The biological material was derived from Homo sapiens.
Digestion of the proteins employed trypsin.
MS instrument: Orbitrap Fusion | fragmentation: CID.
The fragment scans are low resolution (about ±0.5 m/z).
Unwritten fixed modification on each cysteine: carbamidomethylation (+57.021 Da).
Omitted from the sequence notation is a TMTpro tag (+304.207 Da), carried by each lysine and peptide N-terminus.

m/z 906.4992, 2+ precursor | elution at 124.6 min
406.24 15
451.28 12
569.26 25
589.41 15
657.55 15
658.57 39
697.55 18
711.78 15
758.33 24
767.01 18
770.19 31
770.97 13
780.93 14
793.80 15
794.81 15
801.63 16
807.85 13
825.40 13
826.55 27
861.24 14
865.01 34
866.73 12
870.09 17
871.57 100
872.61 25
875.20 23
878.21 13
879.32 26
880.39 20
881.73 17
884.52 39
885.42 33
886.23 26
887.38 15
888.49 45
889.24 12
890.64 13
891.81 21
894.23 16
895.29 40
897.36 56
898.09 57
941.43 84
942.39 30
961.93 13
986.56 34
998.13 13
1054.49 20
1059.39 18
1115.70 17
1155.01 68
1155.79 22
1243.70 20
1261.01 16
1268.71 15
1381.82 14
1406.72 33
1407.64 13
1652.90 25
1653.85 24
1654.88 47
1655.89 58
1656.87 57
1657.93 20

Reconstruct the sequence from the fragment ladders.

Taking the precursor at m/z 906.4992 with its charge of 2+, we get a neutral mass of 1810.984 Da.

y series | from C-terminus | start H2O + H+ (19.018):
y(n) 657.55: +638.53 = unidentified residues
y(n) 758.33: +100.78 = T
y(n) 871.57: +113.24 = L/I
y(n) 986.56: +114.99 = D
y(n) 1115.70: +129.14 = E
y(n) 1243.70: +128.00 = Q
y(n) 1406.72: +163.02 = Y
Gap from the last y ion to MH+: 405.27 = T with the terminal +304.21

b ladder, read from the N-terminal end, beginning with a proton (1.007):
b1 406.24: +405.23 = T with the terminal +304.21
b2 569.26: +163.02 = Y
b4 826.55: +257.29 = tentatively A + W, or C(+57.02) + P, or E + Q, or R + T, order unknown
b5 941.43: +114.88 = D
b6 1054.49: +113.06 = L/I
b8 1268.71: +214.22 = tentatively D + V, or L/I + T, order unknown
b9 1381.82: +113.11 = L/I
MH+ minus water minus the last b ion: 412.16 = unidentified residues

Across the two ladders, b 1268.71 to the complement of y 657.55: 113.26 = L/I

From these steps alone: TYQEDLTLL[412.16 Da]. L stands for leucine or isoleucine, which have the same mass.

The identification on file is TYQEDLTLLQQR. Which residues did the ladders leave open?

QQR accounts for the 412.16 gap (calc. 412.218).
Its calculated mass is 1810.975 Da, and the precursor gives 1810.984.

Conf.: 99%
Peak identities:
- y7, 871.57
- b5, 941.43
- precursor-H2O++, 897.36
- y8, 986.56
- y11, 1406.72
- b5 M+1, 942.39
- b4, 826.55
- b2, 569.26
- y7 M+1, 872.61
- y6, 758.33
- b6, 1054.49
- y10, 1243.70
- y9, 1115.70
- y5, 657.55
- b1, 406.24
- b8, 1268.71
- b9, 1381.82
- y11 M+1, 1407.64